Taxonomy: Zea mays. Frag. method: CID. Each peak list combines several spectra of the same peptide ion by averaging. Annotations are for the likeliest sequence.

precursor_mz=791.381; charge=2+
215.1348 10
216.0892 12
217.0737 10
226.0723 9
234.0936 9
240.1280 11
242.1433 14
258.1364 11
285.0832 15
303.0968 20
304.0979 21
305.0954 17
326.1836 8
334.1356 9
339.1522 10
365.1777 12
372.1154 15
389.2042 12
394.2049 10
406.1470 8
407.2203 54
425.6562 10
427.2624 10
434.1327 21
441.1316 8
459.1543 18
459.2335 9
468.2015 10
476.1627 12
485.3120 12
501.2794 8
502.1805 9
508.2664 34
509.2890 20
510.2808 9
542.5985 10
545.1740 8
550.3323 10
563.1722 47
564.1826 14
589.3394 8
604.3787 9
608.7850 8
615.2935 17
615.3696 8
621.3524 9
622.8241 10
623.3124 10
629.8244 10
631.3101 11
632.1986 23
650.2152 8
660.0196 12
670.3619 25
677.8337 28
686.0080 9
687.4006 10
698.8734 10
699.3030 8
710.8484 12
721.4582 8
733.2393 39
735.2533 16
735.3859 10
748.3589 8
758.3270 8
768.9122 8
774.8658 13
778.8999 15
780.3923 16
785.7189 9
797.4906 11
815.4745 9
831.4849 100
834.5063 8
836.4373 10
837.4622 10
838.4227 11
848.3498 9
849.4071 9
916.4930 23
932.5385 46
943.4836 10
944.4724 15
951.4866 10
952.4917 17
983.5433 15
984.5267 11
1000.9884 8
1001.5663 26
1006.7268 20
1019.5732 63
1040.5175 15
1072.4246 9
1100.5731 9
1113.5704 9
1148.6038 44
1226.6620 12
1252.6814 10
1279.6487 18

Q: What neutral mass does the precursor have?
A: 1580.747 Da, from (m/z − 1.00728) × 2.

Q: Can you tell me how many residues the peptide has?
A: 13 residues long.

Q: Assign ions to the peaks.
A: [(407.2203, "y3 +PYK"), (508.2664, "y4 +T"), (621.3524, "y5 +L"), (831.4849, "y7 +PL"), (932.5385, "y8 +T"), (1019.5732, "y9 +S"), (510.2808, "y9^2"), (1148.6038, "y10 +E"), (1279.6487, "y11 +M"), (303.0968, "b2 +(+42.01)-ME"), (434.1327, "b3 +M"), (563.1722, "b4 +E"), (650.2152, "b5 +S"), (1001.5663, "y9-H2O"), (501.2794, "y9-H2O^2"), (631.3101, "y11-H2O^2"), (285.0832, "b2-H2O"), (545.1740, "b4-H2O"), (632.1986, "b5-H2O"), (733.2393, "b6-H2O"), (406.1470, "a3"), (215.1348, "LT internal"), (564.1826, "b4 isotope")]

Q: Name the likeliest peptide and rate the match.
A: (+42.01)-MEMESTPLLTPYK
Match probability: 99%
Competing matches: none

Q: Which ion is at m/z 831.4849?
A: m/z 831.4849: y7, the last 7 residues (PLLTPYK), charge 1+.

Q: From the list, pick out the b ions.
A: b2, b3, b4 and b5.

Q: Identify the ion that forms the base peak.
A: Identity of m/z 831.4849: y7 - the last 7 residues (PLLTPYK), charge 1+.

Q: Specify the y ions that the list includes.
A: y3, y4, y5, y7, y8, y9, y10 and y11.